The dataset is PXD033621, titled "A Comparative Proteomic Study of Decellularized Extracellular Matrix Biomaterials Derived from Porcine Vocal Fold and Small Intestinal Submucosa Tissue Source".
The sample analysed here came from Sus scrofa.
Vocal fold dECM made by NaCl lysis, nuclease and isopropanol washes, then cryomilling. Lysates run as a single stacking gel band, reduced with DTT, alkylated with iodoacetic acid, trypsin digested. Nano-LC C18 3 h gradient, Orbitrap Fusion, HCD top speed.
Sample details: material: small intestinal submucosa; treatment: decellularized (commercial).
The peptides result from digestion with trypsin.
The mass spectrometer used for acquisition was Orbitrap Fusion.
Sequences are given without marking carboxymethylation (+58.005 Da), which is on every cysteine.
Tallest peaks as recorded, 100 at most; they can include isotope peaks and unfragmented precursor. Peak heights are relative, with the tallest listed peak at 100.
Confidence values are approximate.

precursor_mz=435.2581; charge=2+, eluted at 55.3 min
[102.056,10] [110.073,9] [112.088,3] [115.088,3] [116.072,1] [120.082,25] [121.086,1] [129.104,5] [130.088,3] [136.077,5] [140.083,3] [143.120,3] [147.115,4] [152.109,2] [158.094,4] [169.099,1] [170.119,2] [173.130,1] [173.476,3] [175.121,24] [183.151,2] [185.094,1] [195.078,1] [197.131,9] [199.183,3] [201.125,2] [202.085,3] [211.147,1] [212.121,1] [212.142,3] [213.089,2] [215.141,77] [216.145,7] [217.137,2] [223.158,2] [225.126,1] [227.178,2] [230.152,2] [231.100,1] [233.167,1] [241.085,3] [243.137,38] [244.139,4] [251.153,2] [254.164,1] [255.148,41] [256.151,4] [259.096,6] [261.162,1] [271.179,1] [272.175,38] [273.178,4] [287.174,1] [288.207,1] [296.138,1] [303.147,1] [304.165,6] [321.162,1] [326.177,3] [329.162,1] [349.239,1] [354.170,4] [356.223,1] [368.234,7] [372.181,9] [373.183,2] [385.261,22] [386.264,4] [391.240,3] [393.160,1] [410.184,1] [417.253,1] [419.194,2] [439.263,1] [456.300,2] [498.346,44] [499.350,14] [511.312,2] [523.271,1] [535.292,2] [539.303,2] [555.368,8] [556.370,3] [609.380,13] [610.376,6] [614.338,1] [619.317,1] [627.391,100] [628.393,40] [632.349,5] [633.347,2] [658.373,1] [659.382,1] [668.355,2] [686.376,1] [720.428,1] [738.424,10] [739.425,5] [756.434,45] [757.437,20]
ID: LEEILPR, almost certain, 99%
PTMs: none
Elemental formula: C39H68N10O12
Precursor error: -0.2 ppm
Share of listed intensity explained: 78%
Bond coverage: 6 of 6
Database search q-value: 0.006
Observed mass: 868.502 Da
Stretches of unproven order: none
Fragment assignments: y1 at 175.121, y2 at 272.175, y3 at 385.261, y4 at 498.346, y5 at 627.391, y6 at 756.434, b2 at 243.137, b3 at 372.181, y1-NH3 at 158.094, y2-H2O at 254.164, y2-NH3 at 255.148, y3-NH3 at 368.234, y5-H2O at 609.380, y6-H2O at 738.424, b2-H2O at 225.126, b3-H2O at 354.170, a2 at 215.141, int. LP-CO at 183.151, int. IL-CO at 199.183, int. LP at 211.147, int. IL at 227.178, int. EE-CO at 231.100, int. EE-H2O at 241.085, int. EE at 259.096, int. EIL at 356.223, immonium E at 102.056, immonium R-NH3 at 112.088, a2 13C at 216.145, b2 13C at 244.139, y2-NH3 13C at 256.151, y2 13C at 273.178, b3 13C at 373.183, y3 13C at 386.264, y4 13C at 499.350, y5 13C at 628.393, y6-H2O 13C at 739.425, y6 13C at 757.437